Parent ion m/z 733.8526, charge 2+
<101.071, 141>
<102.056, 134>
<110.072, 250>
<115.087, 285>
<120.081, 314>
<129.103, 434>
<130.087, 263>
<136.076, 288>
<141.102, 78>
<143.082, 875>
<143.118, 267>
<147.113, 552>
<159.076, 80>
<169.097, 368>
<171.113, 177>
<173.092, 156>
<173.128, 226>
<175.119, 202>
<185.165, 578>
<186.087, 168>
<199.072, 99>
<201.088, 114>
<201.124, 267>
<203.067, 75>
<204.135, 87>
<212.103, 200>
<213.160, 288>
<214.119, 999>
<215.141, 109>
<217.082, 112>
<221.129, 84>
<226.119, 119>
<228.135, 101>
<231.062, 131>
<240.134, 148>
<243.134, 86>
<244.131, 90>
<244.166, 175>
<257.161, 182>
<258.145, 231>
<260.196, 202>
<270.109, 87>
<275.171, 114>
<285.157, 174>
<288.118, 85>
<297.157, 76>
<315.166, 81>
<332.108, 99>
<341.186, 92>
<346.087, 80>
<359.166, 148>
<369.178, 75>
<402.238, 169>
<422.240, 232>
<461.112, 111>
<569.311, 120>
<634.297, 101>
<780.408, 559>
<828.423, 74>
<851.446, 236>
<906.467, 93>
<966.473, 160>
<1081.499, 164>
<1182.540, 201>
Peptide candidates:
1. AAAATDDAPNFFQK, 0.99
Mods: none
Formula: C65H95N17O22
Monoisotopic mass: 1465.6838 Da
Explained intensity: 62%
Species: Caenorhabditis elegans
Stretches of unproven order: P9-N10
Assigned peaks:
<101.071, 141> "Imm-Q"
<102.056, 134> "?"
<110.072, 250> "?"
<115.087, 285> "a2"
<120.081, 314> "Imm-F"
<129.103, 434> "y1-H2O"
<130.087, 263> "y1-NH3"
<136.076, 288> "?"
<141.102, 78> "int AP-CO"
<143.082, 875> "b2"
<143.118, 267> "?"
<147.113, 552> "y1"
<159.076, 80> "?"
<169.097, 368> "int AP"
<171.113, 177> "?"
<173.092, 156> "int AT"
<173.128, 226> "?"
<175.119, 202> "?"
<185.165, 578> "?"
<186.087, 168> "?"
<199.072, 99> "int TD-H2O"
<201.088, 114> "?"
<201.124, 267> "?"
<203.067, 75> "int DD-CO"
<204.135, 87> "?"
<212.103, 200> "int PN"
<213.160, 288> "?"
<214.119, 999> "b3"
<215.141, 109> "?"
<217.082, 112> "int TD"
<221.129, 84> "?"
<226.119, 119> "int AAT-H2O"
<228.135, 101> "?"
<231.062, 131> "int DD"
<240.134, 148> "?"
<243.134, 86> "?"
<244.131, 90> "int AAT"
<244.166, 175> "?"
<257.161, 182> "y2-H2O"
<258.145, 231> "y2-NH3"
<260.196, 202> "?"
<270.109, 87> "int ATD-H2O"
<275.171, 114> "y2"
<285.157, 174> "b4"
<288.118, 85> "int ATD"
<297.157, 76> "?"
<315.166, 81> "int AAAT"
<332.108, 99> "int TDD"
<341.186, 92> "?"
<346.087, 80> "?"
<359.166, 148> "?"
<369.178, 75> "?"
<402.238, 169> "?"
<422.240, 232> "y3"
<461.112, 111> "?"
<569.311, 120> "y4"
<634.297, 101> "int PNFFQ"
<780.408, 559> "y6"
<828.423, 74> "?"
<851.446, 236> "y7"
<906.467, 93> "?"
<966.473, 160> "y8"
<1081.499, 164> "y9"
<1182.540, 201> "y10"

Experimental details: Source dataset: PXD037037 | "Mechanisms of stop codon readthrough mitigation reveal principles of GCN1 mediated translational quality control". The study's record names Caenorhabditis elegans and Homo sapiens. The protease used was trypsin. Mass spectrometer Q Exactive HF, fragmentation HCD.